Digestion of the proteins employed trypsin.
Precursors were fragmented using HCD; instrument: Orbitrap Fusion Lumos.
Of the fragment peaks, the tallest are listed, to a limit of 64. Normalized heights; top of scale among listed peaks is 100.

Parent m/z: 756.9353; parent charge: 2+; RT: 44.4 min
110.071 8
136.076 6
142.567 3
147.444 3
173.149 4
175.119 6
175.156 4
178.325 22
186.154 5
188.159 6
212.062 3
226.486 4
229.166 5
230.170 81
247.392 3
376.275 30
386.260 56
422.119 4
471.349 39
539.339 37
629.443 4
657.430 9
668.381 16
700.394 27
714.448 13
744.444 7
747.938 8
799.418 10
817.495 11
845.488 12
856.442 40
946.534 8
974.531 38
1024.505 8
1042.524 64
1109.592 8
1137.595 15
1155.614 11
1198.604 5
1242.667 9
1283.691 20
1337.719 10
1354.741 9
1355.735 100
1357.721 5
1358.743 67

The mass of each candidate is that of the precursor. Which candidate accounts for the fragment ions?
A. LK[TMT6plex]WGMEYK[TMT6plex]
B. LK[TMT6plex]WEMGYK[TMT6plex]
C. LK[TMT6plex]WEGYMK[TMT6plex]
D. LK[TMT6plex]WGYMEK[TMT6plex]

A
Counting the matched b and y ions gives 13 for A, 9 for B, 7 for C and 9 for D.

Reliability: 0.99
What each peak is: Y immonium = 136.076, tag ion = 230.170, y1 = 376.275, b2 = 471.349, y2 = 539.339, b3 = 657.430, y3 = 668.381, y7(2+) = 700.394, b4 = 714.448, y4 = 799.418, a5 = 817.495, b5 = 845.488, y5 = 856.442, a6 = 946.534, b6 = 974.531, y6-18 = 1024.505, y6 = 1042.524, b7 = 1137.595